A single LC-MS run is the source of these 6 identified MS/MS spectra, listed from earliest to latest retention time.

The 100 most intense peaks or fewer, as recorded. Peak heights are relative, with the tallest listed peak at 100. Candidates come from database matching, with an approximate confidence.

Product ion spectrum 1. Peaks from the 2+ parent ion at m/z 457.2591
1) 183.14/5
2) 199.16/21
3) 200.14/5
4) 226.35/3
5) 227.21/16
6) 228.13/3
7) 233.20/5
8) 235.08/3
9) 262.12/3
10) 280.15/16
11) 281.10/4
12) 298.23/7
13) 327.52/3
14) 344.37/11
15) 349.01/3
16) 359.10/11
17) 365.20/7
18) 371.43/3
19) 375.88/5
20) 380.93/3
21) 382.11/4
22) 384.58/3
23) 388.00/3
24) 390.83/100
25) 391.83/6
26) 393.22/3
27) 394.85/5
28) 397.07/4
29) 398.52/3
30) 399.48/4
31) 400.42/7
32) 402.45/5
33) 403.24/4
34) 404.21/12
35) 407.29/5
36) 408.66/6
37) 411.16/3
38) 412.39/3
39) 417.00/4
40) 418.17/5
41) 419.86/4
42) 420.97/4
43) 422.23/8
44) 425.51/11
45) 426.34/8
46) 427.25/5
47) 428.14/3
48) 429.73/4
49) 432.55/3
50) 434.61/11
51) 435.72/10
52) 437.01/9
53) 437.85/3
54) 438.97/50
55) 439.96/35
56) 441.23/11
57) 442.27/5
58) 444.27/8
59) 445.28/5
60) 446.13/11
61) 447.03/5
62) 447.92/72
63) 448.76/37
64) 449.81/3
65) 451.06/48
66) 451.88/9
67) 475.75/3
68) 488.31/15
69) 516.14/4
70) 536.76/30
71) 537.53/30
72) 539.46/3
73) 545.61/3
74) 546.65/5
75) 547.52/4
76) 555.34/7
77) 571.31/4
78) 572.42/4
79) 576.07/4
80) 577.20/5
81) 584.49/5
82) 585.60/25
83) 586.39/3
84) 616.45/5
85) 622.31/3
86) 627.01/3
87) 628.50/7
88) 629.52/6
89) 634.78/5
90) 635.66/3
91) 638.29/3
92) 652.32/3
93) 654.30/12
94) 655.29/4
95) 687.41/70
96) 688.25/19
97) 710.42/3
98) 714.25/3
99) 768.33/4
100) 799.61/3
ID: IIAQEPSR - 99%
Error: +0.8 ppm
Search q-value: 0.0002
Organism: Hathewaya histolytica
Annotated peaks: 199.16 a2; 227.21 b2; 262.12 y2; 280.15 b3-H2O; 298.23 b3; 344.37 y6^2; 359.10 y3; 447.92 p-H2O^2; 488.31 y4; 555.34 b5; 652.32 b6; 687.41 y6; 688.25 y6 isotope

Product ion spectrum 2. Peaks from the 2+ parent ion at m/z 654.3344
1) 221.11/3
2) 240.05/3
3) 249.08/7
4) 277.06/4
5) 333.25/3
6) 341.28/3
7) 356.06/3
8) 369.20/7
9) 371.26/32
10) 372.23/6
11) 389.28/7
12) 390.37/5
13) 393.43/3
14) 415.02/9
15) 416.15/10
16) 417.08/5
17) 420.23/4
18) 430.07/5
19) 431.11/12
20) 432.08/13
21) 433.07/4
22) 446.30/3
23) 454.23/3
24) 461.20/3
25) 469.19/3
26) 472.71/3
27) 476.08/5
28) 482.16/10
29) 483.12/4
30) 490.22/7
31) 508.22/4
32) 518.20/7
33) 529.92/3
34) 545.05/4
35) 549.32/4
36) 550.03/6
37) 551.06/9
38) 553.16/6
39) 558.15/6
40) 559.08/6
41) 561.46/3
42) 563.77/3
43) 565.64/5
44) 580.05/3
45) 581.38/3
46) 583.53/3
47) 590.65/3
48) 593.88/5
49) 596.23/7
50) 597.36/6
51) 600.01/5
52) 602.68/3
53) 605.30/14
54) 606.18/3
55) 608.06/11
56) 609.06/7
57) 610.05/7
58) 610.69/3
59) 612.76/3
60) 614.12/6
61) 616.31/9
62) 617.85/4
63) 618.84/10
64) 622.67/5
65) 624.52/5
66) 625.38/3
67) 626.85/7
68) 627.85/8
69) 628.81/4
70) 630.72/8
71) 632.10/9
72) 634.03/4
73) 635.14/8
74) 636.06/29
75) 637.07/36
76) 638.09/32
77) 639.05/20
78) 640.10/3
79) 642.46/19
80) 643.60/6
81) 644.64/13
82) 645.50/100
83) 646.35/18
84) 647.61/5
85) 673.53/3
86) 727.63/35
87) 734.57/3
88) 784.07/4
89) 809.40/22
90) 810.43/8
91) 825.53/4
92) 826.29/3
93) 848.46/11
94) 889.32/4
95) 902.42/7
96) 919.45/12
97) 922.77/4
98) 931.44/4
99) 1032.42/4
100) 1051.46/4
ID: QQEIYQELTR - 99%
Error: +1.9 ppm
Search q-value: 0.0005
Organism: Homo sapiens
Annotated peaks: 240.05 b2-NH3; 369.20 b3-NH3; 371.26 y3-H2O; 389.28 y3; 482.16 b4-NH3; 483.12 b4-NH3 isotope; 518.20 y4; 645.50 p-H2O^2; 809.40 y6; 810.43 y6 isotope; 902.42 b7-NH3; 919.45 b7; 1032.42 b8; 1051.46 y8

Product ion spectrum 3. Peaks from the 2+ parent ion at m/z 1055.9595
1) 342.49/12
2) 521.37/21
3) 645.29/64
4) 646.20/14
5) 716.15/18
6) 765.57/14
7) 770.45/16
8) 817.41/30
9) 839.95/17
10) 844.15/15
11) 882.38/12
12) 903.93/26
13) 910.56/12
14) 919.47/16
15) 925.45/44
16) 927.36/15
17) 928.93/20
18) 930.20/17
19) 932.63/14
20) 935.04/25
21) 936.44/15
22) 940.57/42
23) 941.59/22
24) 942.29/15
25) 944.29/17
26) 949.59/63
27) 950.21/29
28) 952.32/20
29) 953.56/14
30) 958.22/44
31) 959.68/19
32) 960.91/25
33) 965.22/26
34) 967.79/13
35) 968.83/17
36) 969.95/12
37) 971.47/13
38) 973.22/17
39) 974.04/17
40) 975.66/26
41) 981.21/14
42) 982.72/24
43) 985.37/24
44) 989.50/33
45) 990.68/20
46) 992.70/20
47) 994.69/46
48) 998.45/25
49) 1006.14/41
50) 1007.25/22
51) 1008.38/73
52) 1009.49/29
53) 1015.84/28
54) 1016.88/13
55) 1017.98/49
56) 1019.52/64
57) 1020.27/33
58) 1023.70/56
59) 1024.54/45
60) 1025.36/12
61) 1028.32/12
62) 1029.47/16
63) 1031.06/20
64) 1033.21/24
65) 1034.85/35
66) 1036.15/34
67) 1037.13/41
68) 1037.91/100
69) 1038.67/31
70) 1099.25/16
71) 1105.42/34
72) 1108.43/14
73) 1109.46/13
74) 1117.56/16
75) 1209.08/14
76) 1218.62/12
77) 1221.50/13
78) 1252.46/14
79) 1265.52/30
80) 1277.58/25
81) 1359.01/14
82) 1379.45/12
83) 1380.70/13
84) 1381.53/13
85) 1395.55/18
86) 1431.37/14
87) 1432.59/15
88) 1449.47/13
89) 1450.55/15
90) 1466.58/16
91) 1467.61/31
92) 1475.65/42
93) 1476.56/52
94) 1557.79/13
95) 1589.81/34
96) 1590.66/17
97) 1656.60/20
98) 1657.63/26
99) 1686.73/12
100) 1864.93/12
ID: DYNENPNFNWTAPTNGEK - 90%
Error: +0.8 ppm
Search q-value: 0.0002
Organism: Hathewaya histolytica
Annotated peaks: 645.29 y6; 646.20 y6 isotope; 817.41 y8; 998.45 y17^2; 1108.43 b9; 1109.46 b9 isotope; 1117.56 y10; 1277.58 b10-NH3; 1395.55 b11; 1466.58 b12; 1475.65 y13; 1589.81 y14; 1590.66 y14 isotope

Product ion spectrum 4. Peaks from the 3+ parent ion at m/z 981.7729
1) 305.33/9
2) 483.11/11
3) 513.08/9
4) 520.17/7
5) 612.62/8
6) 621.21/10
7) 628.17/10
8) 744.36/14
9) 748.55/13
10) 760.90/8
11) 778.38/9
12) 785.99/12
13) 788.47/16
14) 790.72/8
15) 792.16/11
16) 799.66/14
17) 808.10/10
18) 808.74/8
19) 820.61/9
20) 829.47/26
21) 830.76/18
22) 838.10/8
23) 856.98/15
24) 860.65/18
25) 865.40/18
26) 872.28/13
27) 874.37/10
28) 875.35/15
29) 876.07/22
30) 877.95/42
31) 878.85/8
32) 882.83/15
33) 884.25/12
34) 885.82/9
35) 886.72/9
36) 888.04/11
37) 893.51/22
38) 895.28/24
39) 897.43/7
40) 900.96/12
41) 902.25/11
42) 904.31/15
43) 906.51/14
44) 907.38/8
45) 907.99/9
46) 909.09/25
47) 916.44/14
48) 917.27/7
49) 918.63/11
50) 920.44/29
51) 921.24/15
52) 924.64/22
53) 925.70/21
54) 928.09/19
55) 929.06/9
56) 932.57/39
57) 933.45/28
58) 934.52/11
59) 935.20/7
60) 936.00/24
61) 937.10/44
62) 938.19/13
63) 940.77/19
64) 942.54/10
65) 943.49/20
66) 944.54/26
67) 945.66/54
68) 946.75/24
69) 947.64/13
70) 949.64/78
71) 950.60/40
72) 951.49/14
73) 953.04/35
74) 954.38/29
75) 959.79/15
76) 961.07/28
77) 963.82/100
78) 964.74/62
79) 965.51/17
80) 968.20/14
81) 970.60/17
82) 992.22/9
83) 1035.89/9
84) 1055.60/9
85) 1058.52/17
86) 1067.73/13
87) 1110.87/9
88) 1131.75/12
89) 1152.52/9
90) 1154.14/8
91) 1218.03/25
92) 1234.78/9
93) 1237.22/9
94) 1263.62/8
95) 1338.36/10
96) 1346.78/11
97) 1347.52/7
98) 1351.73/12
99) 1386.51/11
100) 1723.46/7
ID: RM[Oxidation]VEYEEAQAYADDNSLLFM[Oxidation]ETSAK - 90%
Error: +0.6 ppm
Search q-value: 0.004
Organism: Homo sapiens
Annotated peaks: 305.33 y3; 829.47 y7; 935.20 b7-H2O; 936.00 b16-H2O^2; 942.54 y8; 1055.60 y9; 1131.75 b19^2; 1152.52 b9; 1386.51 b11

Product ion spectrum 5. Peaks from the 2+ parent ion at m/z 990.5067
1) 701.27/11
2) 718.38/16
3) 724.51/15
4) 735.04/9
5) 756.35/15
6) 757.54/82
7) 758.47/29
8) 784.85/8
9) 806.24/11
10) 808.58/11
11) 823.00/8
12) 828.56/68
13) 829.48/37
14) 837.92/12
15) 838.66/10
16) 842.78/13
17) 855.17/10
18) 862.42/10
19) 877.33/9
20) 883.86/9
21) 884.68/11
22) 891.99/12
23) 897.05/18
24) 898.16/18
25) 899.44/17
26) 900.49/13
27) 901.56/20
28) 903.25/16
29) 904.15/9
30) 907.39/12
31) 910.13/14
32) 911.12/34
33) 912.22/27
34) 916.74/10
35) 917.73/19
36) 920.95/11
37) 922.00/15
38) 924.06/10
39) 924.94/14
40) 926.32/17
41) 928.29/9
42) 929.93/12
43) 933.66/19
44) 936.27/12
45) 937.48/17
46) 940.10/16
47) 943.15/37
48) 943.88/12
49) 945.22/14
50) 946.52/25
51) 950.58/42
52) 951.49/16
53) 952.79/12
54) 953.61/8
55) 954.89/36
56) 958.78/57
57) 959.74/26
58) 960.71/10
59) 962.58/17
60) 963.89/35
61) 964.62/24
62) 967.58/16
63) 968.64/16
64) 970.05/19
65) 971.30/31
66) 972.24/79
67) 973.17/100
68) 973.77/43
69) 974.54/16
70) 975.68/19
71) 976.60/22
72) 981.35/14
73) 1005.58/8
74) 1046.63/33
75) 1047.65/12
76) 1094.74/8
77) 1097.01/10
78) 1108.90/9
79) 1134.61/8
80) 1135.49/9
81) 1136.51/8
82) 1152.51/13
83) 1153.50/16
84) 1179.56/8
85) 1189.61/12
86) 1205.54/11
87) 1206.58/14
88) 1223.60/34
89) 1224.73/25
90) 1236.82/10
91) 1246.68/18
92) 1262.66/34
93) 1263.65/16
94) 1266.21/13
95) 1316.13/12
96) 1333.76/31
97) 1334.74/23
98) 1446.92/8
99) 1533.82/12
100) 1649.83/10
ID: NAFNSLASEAFAPLADTLK - 99%
Error: -0.6 ppm
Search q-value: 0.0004
Organism: Hathewaya histolytica
Annotated peaks: 718.38 b7; 757.54 y7; 758.47 y7 isotope; 828.56 y8; 829.48 y8 isotope; 898.16 y17^2; 933.66 y18^2; 975.68 y9; 1005.58 b10; 1046.63 y10; 1047.65 y10 isotope; 1134.61 b11-H2O; 1152.51 b11; 1206.58 b12-NH3; 1223.60 b12; 1224.73 b12 isotope; 1262.66 y12; 1263.65 y12 isotope; 1333.76 y13; 1334.74 y13 isotope; 1446.92 y14; 1533.82 y15

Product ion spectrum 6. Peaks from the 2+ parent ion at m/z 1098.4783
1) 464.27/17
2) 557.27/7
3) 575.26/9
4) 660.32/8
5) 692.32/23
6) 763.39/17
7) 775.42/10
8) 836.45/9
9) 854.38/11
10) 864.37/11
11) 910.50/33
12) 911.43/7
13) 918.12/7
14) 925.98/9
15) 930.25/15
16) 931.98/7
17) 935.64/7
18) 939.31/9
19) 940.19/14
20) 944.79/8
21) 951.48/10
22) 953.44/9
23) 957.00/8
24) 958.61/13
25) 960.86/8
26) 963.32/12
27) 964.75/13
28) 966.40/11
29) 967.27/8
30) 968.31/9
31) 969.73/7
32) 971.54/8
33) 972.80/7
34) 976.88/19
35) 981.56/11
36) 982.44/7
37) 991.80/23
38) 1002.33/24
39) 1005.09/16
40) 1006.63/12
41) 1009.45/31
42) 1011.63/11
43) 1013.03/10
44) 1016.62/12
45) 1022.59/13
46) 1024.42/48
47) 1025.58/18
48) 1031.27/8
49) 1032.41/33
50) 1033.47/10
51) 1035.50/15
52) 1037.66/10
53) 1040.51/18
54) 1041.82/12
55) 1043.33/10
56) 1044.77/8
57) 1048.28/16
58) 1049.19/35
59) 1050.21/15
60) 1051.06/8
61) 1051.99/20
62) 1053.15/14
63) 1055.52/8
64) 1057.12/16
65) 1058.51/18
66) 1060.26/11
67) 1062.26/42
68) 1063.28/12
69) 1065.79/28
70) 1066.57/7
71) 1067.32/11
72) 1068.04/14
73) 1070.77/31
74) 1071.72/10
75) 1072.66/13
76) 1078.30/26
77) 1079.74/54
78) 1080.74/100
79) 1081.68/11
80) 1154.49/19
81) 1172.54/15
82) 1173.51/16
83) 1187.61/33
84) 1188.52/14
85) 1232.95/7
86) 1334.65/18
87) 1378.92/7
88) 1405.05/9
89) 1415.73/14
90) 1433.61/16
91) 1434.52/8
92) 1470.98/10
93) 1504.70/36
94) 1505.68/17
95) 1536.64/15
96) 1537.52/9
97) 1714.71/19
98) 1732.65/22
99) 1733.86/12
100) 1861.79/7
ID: ETASGDVDSFYNFADIQM[Oxidation]GI - 90%
Error: +2.5 ppm
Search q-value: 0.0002
Organism: Homo sapiens
Annotated peaks: 464.27 y4; 660.32 b7; 692.32 y6; 763.39 y7; 775.42 b8; 910.50 y8; 911.43 y8 isotope; 1009.45 b10; 1024.42 y9; 1025.58 y9 isotope; 1154.49 b11-H2O; 1172.54 b11; 1187.61 y10; 1188.52 y10 isotope; 1334.65 y11; 1433.61 b13; 1434.52 b13 isotope; 1504.70 b14; 1505.68 b14 isotope; 1536.64 y13; 1537.52 y13 isotope; 1714.71 b16-H2O

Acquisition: Sample details: organism: Homo sapiens; material: aortic valve tissue extracellular vesicles. Protein cleavage by trypsin. Recorded with CID fragmentation (instrument: Orbitrap Fusion Lumos). Expect fragment mass errors of up to 0.5 m/z.